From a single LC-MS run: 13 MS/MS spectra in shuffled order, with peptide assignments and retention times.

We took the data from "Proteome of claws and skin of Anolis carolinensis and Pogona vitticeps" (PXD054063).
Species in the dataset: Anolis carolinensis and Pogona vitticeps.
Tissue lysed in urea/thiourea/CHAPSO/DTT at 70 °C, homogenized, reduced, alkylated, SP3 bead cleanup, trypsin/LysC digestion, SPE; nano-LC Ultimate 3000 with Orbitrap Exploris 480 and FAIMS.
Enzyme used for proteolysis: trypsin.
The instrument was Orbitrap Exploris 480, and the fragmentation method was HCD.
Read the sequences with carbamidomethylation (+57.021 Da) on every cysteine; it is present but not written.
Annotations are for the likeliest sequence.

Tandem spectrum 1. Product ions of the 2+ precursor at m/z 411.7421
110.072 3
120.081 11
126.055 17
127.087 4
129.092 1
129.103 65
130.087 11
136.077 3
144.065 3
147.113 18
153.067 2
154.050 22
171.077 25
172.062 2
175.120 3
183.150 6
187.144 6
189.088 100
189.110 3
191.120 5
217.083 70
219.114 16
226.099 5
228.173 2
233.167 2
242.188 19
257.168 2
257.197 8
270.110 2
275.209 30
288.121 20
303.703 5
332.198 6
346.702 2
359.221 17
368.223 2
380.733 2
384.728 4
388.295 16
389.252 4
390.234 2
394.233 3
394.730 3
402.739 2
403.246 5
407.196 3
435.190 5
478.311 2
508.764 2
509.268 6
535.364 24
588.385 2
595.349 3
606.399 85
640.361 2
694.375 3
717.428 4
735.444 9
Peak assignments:
189.088  a(2)
606.399  y(5)
217.083  b(2)
129.103  y(1)-H2O
275.209  y(2)
535.364  y(4)
288.121  b(3)
242.188  IK internal
147.113  y(1)
359.221  y(6)-H2O 2+
219.114  AF internal
388.295  y(3)
120.081  Imm-F
130.087  y(1)-NH3
735.444  y(6)
257.197  y(2)-H2O
332.198  AFI internal
191.120  AF-CO internal
435.190  b(4)
303.703  y(5) 2+
717.428  y(6)-H2O
407.196  a(4)
270.110  b(3)-H2O
402.739  precursor-H2O 2+
368.223  y(6) 2+
Rank 1: SEAFIKK
Posterior probability: 0.99
Elution time: 22.6 minutes

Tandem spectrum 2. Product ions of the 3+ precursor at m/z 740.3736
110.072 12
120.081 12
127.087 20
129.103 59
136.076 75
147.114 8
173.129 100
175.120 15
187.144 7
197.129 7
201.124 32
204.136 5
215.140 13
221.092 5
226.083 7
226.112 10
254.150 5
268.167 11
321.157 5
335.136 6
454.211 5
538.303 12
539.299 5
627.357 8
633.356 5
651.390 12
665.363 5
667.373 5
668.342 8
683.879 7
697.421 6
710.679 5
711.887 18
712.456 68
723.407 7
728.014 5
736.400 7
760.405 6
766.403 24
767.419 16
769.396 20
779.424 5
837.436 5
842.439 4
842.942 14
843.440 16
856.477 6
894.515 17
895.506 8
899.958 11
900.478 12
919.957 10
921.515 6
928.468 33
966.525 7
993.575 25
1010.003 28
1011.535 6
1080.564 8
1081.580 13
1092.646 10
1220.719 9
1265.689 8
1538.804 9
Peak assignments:
173.129  a(2)
136.076  Imm-Y
928.468  y(16) 2+
201.124  b(2)
1010.003  y(17) 2+
993.575  y(8)
766.403  y(6)
769.396  y(13) 2+
711.887  y(12) 2+
894.515  y(7)
843.440  y(14) 2+ 13C
175.120  y(1)
842.942  y(14) 2+
651.390  y(5)
538.303  y(4)
120.081  Imm-F
899.958  y(15) 2+
1092.646  y(9)
919.957  y(16)-NH3 2+
1220.719  y(10)
760.405  y(13)-H2O 2+
335.136  YGN internal
221.092  YG internal
321.157  y(2)-NH3
Rank 1: SIYGNFDSDQVVKDISLYR
Posterior probability: 0.99
Elution time: 87.9 minutes

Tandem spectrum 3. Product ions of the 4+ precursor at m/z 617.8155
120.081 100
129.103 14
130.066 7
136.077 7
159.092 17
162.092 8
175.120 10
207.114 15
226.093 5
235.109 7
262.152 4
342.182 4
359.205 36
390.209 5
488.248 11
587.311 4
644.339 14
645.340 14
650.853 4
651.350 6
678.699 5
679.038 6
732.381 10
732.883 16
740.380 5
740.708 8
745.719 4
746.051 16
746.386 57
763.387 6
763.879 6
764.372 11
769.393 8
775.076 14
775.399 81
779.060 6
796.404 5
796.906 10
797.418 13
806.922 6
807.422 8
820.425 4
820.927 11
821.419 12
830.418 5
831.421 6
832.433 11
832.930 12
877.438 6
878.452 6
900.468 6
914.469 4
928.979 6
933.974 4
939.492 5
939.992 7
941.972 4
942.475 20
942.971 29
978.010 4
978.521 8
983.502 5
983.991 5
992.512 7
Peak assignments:
120.081  Imm-F
359.205  y(3)
159.092  Imm-W
207.114  a(2)
644.339  y(6)
488.248  y(4)
175.120  y(1)
235.109  b(2)
136.077  Imm-Y
831.421  y(14) 2+
830.418  y(7)
262.152  y(2)
342.182  y(3)-NH3
Rank 1: FSSDRTIAQYAREIWGVEPSR
Posterior probability: 0.99
Elution time: 84.3 minutes

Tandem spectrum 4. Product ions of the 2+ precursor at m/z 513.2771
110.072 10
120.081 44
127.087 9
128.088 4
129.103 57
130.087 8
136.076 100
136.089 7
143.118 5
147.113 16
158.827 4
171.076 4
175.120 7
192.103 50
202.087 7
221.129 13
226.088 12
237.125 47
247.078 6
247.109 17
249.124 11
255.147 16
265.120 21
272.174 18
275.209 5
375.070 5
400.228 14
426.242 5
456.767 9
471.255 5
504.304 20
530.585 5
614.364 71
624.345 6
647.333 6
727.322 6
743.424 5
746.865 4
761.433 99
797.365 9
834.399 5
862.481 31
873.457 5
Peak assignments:
136.076  Imm-Y
761.433  y(6)
614.364  y(5)
237.125  a(2)
120.081  Imm-F
862.481  y(7)
265.120  b(2)
272.174  y(2)
247.109  b(2)-H2O
255.147  y(2)-NH3
400.228  y(3)
221.129  TF-CO internal
249.124  TF internal
175.120  y(1)
834.399  b(7)-NH3
743.424  y(6)-H2O
Rank 1: YTFTIQPR
Posterior probability: 0.99
Elution time: 52.9 minutes

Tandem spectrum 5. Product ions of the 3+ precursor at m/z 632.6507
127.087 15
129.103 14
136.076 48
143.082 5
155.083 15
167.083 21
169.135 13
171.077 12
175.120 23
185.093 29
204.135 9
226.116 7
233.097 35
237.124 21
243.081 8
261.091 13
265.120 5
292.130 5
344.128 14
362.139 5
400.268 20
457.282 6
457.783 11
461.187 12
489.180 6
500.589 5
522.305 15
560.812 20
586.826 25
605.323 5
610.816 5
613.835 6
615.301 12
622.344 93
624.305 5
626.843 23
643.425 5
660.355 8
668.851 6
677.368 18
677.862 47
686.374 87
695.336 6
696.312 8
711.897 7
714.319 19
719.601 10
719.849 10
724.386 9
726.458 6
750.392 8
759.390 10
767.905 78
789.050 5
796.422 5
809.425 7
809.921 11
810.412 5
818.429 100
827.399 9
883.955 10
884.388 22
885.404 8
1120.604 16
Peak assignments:
818.429  y(13) 2+
622.344  y(10) 2+
686.374  y(11) 2+
767.905  y(12) 2+
136.076  Imm-Y
677.862  y(11)-NH3 2+
233.097  a(2)
586.826  y(9) 2+
175.120  y(1)
237.124  TY-CO internal
400.268  y(6) 2+
677.368  y(11)-H2O 2+
522.305  y(8) 2+
344.128  b(3)-H2O
261.091  b(2)
457.783  y(7) 2+
809.921  y(13)-NH3 2+
759.390  y(12)-NH3 2+
883.955  y(14) 2+
243.081  b(2)-H2O
809.425  y(13)-H2O 2+
613.835  y(10)-NH3 2+
265.120  TY internal
643.425  y(5)
362.139  b(3)
292.130  YQ internal
Rank 1: EMTYQAEEDRKNILR
Posterior probability: 0.99
Elution time: 33.6 minutes

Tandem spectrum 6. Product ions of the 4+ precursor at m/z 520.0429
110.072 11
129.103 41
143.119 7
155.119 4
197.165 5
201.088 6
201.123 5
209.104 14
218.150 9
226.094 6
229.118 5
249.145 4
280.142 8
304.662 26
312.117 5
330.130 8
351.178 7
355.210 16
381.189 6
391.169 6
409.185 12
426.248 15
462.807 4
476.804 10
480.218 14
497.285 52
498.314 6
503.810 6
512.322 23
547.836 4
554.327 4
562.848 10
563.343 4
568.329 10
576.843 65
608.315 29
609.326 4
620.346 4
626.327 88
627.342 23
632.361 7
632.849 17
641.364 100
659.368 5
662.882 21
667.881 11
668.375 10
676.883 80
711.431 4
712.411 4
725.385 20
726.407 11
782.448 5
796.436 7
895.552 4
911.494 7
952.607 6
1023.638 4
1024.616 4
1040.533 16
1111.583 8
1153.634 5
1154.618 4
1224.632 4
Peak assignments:
641.364  b(11) 2+
626.327  y(6)
676.883  b(12) 2+
576.843  b(10) 2+
497.285  y(5)
129.103  y(1)-H2O
608.315  y(6)-H2O
304.662  y(6)-H2O 2+
512.322  b(9) 2+
632.849  b(11)-NH3 2+
355.210  y(3)
426.248  y(4)
209.104  AH internal
409.185  EAAH internal
667.881  b(12)-H2O 2+
726.407  b(13) 2+
110.072  Imm-H
476.804  b(8) 2+
668.375  b(12)-NH3 2+
568.329  b(10)-NH3 2+
218.150  y(2)
280.142  AAH internal
330.130  EAE internal
632.361  b(11)-H2O 2+
796.436  y(8)
351.178  AAHA internal
201.088  EA internal
503.810  b(9)-NH3 2+
952.607  b(8)
229.118  VE internal
201.123  y(2)-NH3
1023.638  b(9)
249.145  y(5) 2+
Rank 1: KLAIRLQEAEEAVEAAHAK
Posterior probability: 0.99
Elution time: 59.9 minutes

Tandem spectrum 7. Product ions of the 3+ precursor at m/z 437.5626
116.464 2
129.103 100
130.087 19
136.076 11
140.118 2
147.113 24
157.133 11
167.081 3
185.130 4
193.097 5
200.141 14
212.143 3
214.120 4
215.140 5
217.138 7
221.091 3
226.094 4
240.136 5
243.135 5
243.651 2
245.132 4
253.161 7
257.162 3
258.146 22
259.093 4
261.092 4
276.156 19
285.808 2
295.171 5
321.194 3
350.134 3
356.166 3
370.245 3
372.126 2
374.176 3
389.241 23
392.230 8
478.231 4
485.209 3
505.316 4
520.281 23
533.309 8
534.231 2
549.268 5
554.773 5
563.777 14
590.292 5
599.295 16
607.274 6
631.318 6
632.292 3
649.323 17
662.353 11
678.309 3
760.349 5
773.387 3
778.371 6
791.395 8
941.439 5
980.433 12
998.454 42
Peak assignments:
129.103  y(1)-H2O
998.454  y(8)
147.113  y(1)
520.281  y(4)
389.241  y(3)
258.146  y(2)-H2O
276.156  y(2)
130.087  y(1)-NH3
649.323  y(5)
599.295  y(10) 2+
200.141  AK internal
563.777  y(9) 2+
980.433  y(8)-H2O
157.133  a(2)
662.353  b(6)
136.076  Imm-Y
791.395  b(7)
533.309  b(5)
217.138  ML-CO internal
631.318  y(5)-H2O
778.371  y(6)
243.135  LE internal
554.773  y(9)-H2O 2+
590.292  y(10)-H2O 2+
193.097  GY-CO internal
941.439  y(7)
760.349  y(6)-H2O
215.140  LE-CO internal
259.093  EE internal
261.092  EM internal
185.130  b(2)
245.132  ML internal
478.231  KGYE internal
505.316  a(5)
374.176  EML internal
221.091  GY internal
632.292  y(5)-NH3
370.245  b(4)
356.166  EML-H2O internal
350.134  GYE internal
773.387  b(7)-H2O
257.162  AKG internal
Rank 1: LAKGYEEMLEK
Posterior probability: 0.99
Elution time: 41.5 minutes

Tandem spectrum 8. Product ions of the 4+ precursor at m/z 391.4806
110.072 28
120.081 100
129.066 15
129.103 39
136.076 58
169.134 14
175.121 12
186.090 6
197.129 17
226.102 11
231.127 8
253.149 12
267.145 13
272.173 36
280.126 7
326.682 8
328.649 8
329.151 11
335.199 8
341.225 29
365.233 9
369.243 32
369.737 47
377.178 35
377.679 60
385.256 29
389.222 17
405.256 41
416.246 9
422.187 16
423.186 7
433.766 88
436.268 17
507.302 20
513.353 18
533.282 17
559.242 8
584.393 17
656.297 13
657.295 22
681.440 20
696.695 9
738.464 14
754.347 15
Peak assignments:
120.081  Imm-F
433.766  y(9) 2+
369.737  y(7) 2+
405.256  y(8) 2+
272.173  y(2)
341.225  y(6) 2+
385.256  y(3)
110.072  Imm-H
681.440  y(6)
507.302  y(10) 2+
513.353  y(4)
584.393  y(5)
436.268  b(4)
533.282  b(5)-NH3
129.066  GA internal
738.464  y(7)
267.145  b(5)-NH3 2+
175.121  y(1)
365.233  b(3)
186.090  AN internal
Rank 1: KHVANFGAGPAKLPR
Posterior probability: 0.99
Elution time: 29.6 minutes

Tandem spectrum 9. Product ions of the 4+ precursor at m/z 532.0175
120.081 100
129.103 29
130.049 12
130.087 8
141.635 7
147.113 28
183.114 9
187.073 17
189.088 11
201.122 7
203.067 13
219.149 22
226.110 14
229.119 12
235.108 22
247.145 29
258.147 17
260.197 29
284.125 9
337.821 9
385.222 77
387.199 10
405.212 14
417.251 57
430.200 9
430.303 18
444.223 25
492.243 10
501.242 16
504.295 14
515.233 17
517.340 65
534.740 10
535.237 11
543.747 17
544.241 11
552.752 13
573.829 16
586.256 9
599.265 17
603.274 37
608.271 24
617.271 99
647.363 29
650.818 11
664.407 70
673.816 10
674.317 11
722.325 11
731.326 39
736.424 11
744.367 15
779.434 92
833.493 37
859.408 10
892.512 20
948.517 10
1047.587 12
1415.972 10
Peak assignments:
120.081  Imm-F
617.271  b(12) 2+
779.434  y(7)
664.407  y(6)
517.340  y(5)
731.326  b(14) 2+
129.103  y(1)-H2O
260.197  y(2)
147.113  y(1)
444.223  b(4)
608.271  b(12)-H2O 2+
235.108  FS internal
892.512  y(8)
430.303  y(4)
187.073  GE internal
258.147  SGL internal
515.233  b(10)-H2O 2+
543.747  b(11)-H2O 2+
501.242  b(5)
744.367  b(7)
405.212  FSGL internal
552.752  b(11) 2+
229.119  LD internal
189.088  TS internal
544.241  b(11)-NH3 2+
674.317  b(13) 2+ 13C
722.325  b(14)-H2O 2+
673.816  b(13) 2+
430.200  b(8) 2+
130.087  y(1)-NH3
Rank 1: RTGEGKDDTSGELDFSGLLK
Posterior probability: 0.99
Elution time: 67.9 minutes

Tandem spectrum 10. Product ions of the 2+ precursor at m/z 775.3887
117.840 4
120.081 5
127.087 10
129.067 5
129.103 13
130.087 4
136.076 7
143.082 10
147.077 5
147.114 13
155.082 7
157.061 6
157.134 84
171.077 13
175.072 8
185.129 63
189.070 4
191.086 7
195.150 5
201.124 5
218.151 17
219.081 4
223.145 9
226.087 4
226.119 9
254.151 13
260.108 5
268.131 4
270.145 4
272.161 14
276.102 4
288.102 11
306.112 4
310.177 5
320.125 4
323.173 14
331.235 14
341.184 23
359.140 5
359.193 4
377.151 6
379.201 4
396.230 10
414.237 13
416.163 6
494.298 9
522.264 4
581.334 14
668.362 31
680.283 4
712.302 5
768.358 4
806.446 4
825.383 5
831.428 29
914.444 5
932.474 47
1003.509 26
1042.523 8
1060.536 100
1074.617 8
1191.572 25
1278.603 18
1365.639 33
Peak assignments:
1060.536  y(10)
157.134  a(2)
185.129  b(2)
932.474  y(8)
1365.639  y(13)
668.362  y(6)
831.428  y(7)
1003.509  y(9)
1191.572  y(11)
341.184  b(4)-H2O
1278.603  y(12)
218.151  y(2)
272.161  b(3)
331.235  y(3)
581.334  y(5)
147.114  y(1)
129.103  y(1)-H2O
254.151  b(3)-H2O
288.102  SSM-H2O internal
494.298  y(4)
1042.523  y(10)-H2O
175.072  SS internal
136.076  Imm-Y
191.086  SM-CO internal
157.061  SS-H2O internal
260.108  MGA internal
129.067  GA internal
201.124  y(2)-NH3
147.077  SS-CO internal
359.193  b(4)
130.087  y(1)-NH3
189.070  MG internal
219.081  SM internal
276.102  SMG internal
306.112  SSM internal
Rank 1: ALSSMGATYSSYLAK
Posterior probability: 0.99
Elution time: 62.9 minutes

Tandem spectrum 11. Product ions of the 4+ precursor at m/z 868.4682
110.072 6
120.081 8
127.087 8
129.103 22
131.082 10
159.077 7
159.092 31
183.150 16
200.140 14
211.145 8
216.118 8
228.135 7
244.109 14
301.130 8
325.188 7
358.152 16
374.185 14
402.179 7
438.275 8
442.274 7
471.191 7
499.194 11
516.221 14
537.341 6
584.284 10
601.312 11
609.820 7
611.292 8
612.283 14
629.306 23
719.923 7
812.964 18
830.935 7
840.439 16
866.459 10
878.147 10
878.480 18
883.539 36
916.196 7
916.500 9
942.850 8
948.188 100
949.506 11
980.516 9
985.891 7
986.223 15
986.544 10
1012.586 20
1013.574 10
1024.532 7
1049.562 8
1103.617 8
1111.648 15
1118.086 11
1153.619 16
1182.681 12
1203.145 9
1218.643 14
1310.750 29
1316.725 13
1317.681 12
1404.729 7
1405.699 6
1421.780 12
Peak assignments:
948.188  y(27) 3+
883.539  y(8)
159.092  Imm-W
1310.750  y(13)
629.306  b(6)
1012.586  y(9)
812.964  y(15) 2+
878.480  y(25) 3+ 13C
183.150  IP-CO internal
1153.619  y(21) 2+
358.152  GWN internal
1111.648  y(10)
986.223  y(28) 3+ 13C
374.185  a(4)
612.283  b(6)-NH3
516.221  b(5)
244.109  GW internal
200.140  KA internal
1316.725  y(25) 2+
1182.681  y(11)
1421.780  y(27) 2+
1118.086  y(20) 2+
499.194  b(5)-NH3
601.312  a(6)
866.459  b(17) 2+
878.147  y(25) 3+
131.082  a(2)
1203.145  y(22) 2+
438.275  NIPI internal
301.130  WN internal
211.145  IP internal
1049.562  y(19) 2+
611.292  b(6)-H2O
402.179  b(4)
719.923  y(14) 2+
442.274  y(8) 2+
159.077  b(2)
325.188  NIP internal
985.891  y(28) 3+
228.135  NI internal
110.072  Imm-H
537.341  PIGGLV internal
Rank 1: SAGWNIPIGGLVAHNMIDWKGAAVEPLEKAVAR
Posterior probability: 0.99
Elution time: 95.0 minutes

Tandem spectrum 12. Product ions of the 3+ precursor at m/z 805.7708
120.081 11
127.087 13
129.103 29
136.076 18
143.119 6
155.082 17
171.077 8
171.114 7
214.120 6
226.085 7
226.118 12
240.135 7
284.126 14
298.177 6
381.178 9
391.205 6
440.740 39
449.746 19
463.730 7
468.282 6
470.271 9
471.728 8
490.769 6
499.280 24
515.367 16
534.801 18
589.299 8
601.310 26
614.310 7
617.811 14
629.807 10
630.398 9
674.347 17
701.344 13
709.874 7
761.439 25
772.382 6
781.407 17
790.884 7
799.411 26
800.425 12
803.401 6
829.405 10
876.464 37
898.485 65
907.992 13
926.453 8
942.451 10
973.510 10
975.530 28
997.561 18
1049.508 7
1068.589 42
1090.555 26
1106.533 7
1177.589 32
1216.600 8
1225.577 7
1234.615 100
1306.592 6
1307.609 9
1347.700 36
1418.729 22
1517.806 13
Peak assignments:
1234.615  y(11)
898.485  b(8)
1068.589  b(10)
440.740  b(8)-H2O 2+
876.464  y(7)
1347.700  y(12)
1177.589  y(10)
129.103  y(1)-H2O
975.530  y(8)
1090.555  y(9)
799.411  b(7)
601.310  b(5)
761.439  y(6)
499.280  b(9) 2+
1418.729  y(13)
449.746  b(8) 2+
997.561  b(9)
534.801  b(10) 2+
674.347  y(12) 2+
781.407  b(7)-H2O
515.367  y(4)
617.811  y(11) 2+
907.992  y(17) 2+
1517.806  y(14)
800.425  y(15)-NH3 2+
942.451  b(18)-NH3 2+
973.510  y(18) 2+
470.271  b(4)
630.398  y(5)
1216.600  y(11)-H2O
589.299  y(10) 2+
240.135  b(2)-NH3
171.114  VA internal
709.874  y(13) 2+
391.205  b(7)-H2O 2+
468.282  PTVVA internal
490.769  b(9)-NH3 2+
214.120  NV internal
298.177  PTV internal
143.119  VA-CO internal
Rank 1: KQNVMPTVVALGSDVDMDVLRK
Posterior probability: 0.99
Elution time: 84.3 minutes

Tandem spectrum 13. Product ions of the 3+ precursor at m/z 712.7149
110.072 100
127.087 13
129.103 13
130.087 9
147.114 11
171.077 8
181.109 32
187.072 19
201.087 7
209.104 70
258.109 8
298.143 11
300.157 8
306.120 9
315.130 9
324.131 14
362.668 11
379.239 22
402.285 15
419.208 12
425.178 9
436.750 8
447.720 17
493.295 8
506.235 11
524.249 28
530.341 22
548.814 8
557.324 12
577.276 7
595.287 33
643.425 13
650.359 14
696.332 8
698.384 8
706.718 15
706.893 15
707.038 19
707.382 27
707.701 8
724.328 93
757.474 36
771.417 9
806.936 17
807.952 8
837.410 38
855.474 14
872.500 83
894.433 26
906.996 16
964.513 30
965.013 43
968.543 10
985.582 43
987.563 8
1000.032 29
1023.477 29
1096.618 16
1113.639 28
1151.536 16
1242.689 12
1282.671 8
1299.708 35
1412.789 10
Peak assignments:
110.072  Imm-H
724.328  b(7)
872.500  y(7)
209.104  b(2)
985.582  y(8)
965.013  y(17) 2+ 13C
837.410  b(8)
757.474  y(6)
1299.708  y(11)
595.287  b(6)
181.109  a(2)
964.513  y(17) 2+
1023.477  b(10)
1000.032  y(18) 2+
1113.639  y(9)
524.249  b(5)
894.433  b(9)
379.239  y(6) 2+
530.341  y(4)
707.038  precursor-NH3 3+
187.072  AD internal
806.936  y(14) 2+
447.720  b(9) 2+
1151.536  b(11)
1096.618  y(9)-NH3
906.996  y(16) 2+
402.285  y(3)
706.893  y(12) 2+
855.474  y(7)-NH3
324.131  b(3)
650.359  y(11) 2+
129.103  y(1)-H2O
643.425  y(5)
419.208  b(8) 2+
1242.689  y(10)
557.324  y(9) 2+
506.235  b(5)-H2O
298.143  b(6) 2+
147.114  y(1)
362.668  b(7) 2+
1412.789  y(12)
968.543  y(8)-NH3
425.178  b(4)
130.087  y(1)-NH3
315.130  GEQ internal
771.417  y(13) 2+
306.120  b(3)-H2O
548.814  y(9)-NH3 2+
1282.671  y(11)-NH3
696.332  a(7)
300.157  VAE internal
698.384  y(12)-NH3 2+
436.750  y(7) 2+
493.295  y(8) 2+
258.109  EQ internal
201.087  AE internal
577.276  b(6)-H2O
Rank 1: HADTVAELGEQIDNLQRVK
Posterior probability: 0.90
Elution time: 69.4 minutes